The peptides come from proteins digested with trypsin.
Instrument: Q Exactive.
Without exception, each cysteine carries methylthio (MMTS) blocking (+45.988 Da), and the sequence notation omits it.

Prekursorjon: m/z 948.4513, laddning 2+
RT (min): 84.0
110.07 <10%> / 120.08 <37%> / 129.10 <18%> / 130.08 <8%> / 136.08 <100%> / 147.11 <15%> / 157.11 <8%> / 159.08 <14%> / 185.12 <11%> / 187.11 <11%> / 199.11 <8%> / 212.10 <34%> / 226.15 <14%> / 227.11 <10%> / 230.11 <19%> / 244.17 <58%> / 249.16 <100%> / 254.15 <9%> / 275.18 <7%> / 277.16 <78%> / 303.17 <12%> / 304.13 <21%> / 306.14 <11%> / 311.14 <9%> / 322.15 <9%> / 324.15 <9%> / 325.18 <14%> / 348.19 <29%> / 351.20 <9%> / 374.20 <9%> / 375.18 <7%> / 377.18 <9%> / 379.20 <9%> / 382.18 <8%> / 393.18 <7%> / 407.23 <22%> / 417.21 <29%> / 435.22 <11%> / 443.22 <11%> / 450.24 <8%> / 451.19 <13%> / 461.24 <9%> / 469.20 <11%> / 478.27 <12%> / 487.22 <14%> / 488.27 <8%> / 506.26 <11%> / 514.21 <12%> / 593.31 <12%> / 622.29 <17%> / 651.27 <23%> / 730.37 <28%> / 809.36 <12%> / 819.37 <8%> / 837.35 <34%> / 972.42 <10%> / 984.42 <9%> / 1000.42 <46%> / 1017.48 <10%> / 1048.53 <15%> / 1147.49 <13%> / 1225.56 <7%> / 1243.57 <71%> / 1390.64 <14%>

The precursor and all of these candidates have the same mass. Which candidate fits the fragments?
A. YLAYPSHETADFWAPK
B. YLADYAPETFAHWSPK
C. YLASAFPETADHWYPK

The peptide is YLASAFPETADHWYPK (C). Counting the matched b and y ions gives 4 for A, 4 for B and 13 for C.

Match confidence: secure, 99%
Annotated peaks:
110.07 → H immonium
120.08 → F immonium
129.10 → y1-18
136.08 → Y immonium
147.11 → y1
244.17 → y2
249.16 → a2
277.16 → b2
306.14 → internal-SAF
324.15 → internal-HW
348.19 → b3
377.18 → internal-ASAF
407.23 → y3
417.21 → b4-18
435.22 → b4
478.27 → a5
506.26 → b5
514.21 → internal-PETAD
593.31 → y4
622.29 → y10^2
651.27 → internal-PETADH
730.37 → y5
1017.48 → y8
1225.56 → y10-18
1243.57 → y10
1390.64 → y11